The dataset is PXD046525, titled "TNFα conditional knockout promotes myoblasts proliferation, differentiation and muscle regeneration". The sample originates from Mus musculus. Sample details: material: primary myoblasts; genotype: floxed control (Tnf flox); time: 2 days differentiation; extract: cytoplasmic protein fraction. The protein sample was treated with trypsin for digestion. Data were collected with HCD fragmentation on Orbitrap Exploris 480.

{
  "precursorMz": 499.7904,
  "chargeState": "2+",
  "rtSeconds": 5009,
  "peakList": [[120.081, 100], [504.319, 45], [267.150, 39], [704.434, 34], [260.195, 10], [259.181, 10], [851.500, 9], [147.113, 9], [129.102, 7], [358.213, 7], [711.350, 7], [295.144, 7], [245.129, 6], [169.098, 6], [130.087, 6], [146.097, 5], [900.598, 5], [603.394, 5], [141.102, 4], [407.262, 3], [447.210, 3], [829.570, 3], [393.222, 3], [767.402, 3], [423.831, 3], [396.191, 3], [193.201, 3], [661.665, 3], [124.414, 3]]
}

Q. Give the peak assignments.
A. 147.113 [y1] | 260.195 [y2] | 407.262 [y3] | 504.319 [y4] | 603.394 [y5] | 704.434 [y6] | 851.500 [y7] | 295.144 [b2] | 396.191 [b3] | 129.102 [y1-H2O] | 130.087 [y1-NH3] | 267.150 [a2] | 245.129 [internal PF] | 358.213 [internal PFL] | 120.081 [imm. F]

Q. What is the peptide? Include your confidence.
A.
#1 FFTVPFLK: almost certain

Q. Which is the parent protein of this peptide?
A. UDP-N-acetylhexosamine pyrophosphorylase (Uap1, Q91YN5), residues 332 to 339.

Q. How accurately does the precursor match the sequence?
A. A theoretical m/z of 499.7891 puts the error at +2.6 ppm.

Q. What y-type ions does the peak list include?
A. y1, y2, y3, y4, y5, y6 and y7.